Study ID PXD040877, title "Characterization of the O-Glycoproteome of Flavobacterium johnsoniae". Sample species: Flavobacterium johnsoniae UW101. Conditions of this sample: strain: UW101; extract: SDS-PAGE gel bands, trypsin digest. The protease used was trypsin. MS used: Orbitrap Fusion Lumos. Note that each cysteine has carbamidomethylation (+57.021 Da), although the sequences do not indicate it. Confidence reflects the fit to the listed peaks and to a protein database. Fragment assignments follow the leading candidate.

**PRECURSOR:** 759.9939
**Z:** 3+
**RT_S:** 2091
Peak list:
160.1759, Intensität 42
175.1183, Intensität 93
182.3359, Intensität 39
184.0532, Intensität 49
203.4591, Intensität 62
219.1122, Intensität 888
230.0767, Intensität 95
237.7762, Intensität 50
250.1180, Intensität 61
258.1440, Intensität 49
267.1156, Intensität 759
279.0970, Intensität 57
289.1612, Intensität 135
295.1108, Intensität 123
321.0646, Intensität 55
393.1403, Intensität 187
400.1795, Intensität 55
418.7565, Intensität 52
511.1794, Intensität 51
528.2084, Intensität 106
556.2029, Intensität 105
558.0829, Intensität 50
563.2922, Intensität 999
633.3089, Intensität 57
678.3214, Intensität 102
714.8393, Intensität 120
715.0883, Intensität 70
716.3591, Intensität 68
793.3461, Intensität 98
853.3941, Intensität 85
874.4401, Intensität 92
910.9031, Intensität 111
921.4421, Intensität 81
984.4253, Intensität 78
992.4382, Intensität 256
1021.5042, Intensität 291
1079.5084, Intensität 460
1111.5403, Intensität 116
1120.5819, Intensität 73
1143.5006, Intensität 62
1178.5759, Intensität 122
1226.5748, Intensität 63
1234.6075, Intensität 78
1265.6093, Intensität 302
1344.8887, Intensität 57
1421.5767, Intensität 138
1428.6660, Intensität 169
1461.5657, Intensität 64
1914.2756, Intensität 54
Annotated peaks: y1 (175.1183) | int DN (230.0767) | int VGT (258.1440) | a2 (267.1156) | int YD (279.0970) | b2 (295.1108) | int YDN (393.1403) | int NYYS (528.2084) | int YDNY (556.2029) | y5 (563.2922) | y12++ (633.3089) | y6 (678.3214) | y13++ (714.8393) | y7 (793.3461) | y15++ (853.3941) | y16++ (910.9031) | y8 (921.4421) | y17++ (992.4382) | y10 (1079.5084) | y11 (1178.5759) | y12 (1265.6093) | y13 (1428.6660)
Top candidate: YMYDNYYSVGTKDDPYAGR
Conf.: secure, 99%
Lower-ranked matches: none close
Molecular formula: C102H140N24O34S | Theoretical neutral mass: 2276.9684 Da | Error: -3.8 ppm | Backbone bonds with an ion: 12 of 18 | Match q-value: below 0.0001 | Protein's organism: Flavobacterium johnsoniae | Neutral mass: 2276.960 Da
Probably mixed in: DGINVFDVQKDNR, 2+, precursor 760.38. Ions: y2 (289.1612) | b4 (400.1795) | y7 (874.4401) | y8 (1021.5042) | y10 (1234.6075)